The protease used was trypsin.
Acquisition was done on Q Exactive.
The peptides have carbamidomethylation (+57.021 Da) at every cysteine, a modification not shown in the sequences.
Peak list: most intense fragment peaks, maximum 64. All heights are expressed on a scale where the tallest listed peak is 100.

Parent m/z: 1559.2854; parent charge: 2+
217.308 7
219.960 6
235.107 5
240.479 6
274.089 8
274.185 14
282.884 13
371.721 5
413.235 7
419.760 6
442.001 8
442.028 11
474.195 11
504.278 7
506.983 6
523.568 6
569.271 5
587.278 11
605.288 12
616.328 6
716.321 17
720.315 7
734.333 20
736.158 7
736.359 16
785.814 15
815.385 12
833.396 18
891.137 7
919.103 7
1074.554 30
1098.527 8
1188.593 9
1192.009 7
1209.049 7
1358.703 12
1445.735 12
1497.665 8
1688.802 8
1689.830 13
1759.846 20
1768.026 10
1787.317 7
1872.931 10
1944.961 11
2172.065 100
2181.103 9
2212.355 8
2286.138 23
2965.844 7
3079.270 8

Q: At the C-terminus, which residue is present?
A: Arginine (R)

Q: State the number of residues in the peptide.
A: 29 amino acid residues.

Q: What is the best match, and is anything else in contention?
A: SFADALEVIPMALAENSGLNPIQTMTEVR - very high, 99%

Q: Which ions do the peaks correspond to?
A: 274.185 (y(2)), 504.278 (y(4)), 736.359 (y(6)), 1074.554 (y(9)), 1188.593 (y(10)), 1445.735 (y(13)), 1688.802 (y(15)), 1872.931 (y(17)), 2172.065 (y(20)), 235.107 (b(2)), 605.288 (b(6)), 734.333 (b(7)), 833.396 (b(8)), 1358.703 (b(13)), 1759.846 (b(17)), 474.195 (b(5)-H2O), 587.278 (b(6)-H2O), 716.321 (b(7)-H2O), 815.385 (b(8)-H2O), 413.235 (int ALEV)

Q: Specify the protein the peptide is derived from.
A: T-complex protein 1 subunit epsilon (CCT5, A0A671XH78), residues 450 to 478.

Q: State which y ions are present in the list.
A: y2, y4, y6, y9, y10, y13, y15, y17 and y20.

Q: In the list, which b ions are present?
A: b2, b6, b7, b8, b13 and b17.

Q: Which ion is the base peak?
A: What appears at m/z 2172.065 is y(20), namely the last 20 residues (PMALAENSGLNPIQTMTEVR), charge 1+.